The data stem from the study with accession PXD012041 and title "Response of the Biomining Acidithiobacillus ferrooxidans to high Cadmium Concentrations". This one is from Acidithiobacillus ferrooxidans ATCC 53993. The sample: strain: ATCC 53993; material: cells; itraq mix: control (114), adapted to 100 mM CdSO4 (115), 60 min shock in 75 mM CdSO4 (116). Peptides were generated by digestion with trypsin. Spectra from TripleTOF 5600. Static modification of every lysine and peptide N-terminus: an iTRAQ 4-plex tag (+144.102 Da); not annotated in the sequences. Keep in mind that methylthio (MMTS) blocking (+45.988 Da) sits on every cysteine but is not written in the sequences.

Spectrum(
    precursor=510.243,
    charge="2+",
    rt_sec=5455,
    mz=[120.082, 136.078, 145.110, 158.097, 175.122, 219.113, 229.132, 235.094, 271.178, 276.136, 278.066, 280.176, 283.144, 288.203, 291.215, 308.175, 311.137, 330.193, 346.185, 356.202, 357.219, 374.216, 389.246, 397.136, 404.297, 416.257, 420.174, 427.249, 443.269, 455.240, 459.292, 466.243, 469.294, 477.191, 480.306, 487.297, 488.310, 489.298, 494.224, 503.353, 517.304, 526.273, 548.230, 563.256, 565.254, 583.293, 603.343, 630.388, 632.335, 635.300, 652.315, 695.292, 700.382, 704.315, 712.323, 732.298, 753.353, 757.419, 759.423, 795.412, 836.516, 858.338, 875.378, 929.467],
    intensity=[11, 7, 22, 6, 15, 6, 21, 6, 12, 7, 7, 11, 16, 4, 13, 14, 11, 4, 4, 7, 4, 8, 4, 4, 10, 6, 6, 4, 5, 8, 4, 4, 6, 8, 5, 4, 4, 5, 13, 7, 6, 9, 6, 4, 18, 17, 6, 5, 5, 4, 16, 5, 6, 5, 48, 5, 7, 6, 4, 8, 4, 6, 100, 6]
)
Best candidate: YFAGCLR - secure
Molecular formula: C43[13C]3H70N11[15N]O10S2
Theoretical neutral mass: 1018.4850 Da
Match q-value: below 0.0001
Source protein: Aldehyde dehydrogenase (DN052_15155, A0A2W1KBF7)
Precursor neutral mass: 1018.471 Da
Order not shown by the fragments: none
Assigned peaks: 712.323 [y_6] | 145.110 [cleaved tag] | 565.254 [y_5] | 583.293 [b_4] | 175.122 [y_1] | 308.175 [b_1] | 494.224 [y_4] | 271.178 [y_2-NH3] | 120.082 [imm(F)] | 280.176 [a_1] | 526.273 [b_3] | 455.240 [b_2] | 477.191 [y_4-NH3] | 136.078 [imm(Y)] | 276.136 [internal FAG] | 548.230 [y_5-NH3] | 420.174 [y_3-NH3] | 695.292 [y_6-NH3] | 732.298 [b_5] | 427.249 [a_2] | 288.203 [y_2]